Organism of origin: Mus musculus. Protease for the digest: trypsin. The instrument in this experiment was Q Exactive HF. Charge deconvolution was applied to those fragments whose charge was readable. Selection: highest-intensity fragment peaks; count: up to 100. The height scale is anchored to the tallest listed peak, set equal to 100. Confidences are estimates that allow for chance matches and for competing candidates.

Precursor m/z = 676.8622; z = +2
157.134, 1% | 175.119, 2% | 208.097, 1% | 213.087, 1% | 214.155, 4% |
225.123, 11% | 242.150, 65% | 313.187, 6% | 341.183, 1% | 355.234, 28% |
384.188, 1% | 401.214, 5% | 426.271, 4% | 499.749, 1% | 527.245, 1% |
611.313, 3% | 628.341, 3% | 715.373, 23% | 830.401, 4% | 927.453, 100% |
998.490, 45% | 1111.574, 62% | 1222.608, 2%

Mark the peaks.
175.119 = y1 | 213.087 = internal PD | 214.155 = a2 | 225.123 = b2-NH3 | 242.150 = b2 | 313.187 = internal QIA | 355.234 = b3 | 384.188 = y3-NH3 | 401.214 = y3 | 426.271 = b4 | 499.749 = y10++ | 527.245 = internal PDSGGL | 611.313 = y6-NH3 | 628.341 = y6 | 715.373 = y7 | 830.401 = y8 | 927.453 = y9 | 998.490 = y10 | 1111.574 = y11 | 1222.608 = y12-NH3

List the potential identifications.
{"IQIAPDSGGLPER": 0.99}

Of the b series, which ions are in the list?
b2, b3 and b4.

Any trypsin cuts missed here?
None present.

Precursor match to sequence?
Theory gives m/z 676.8621; the error is then +0.2 ppm.

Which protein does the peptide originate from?
Far upstream element-binding protein 1 (Fubp1, Q91WJ8), residues 130 to 142.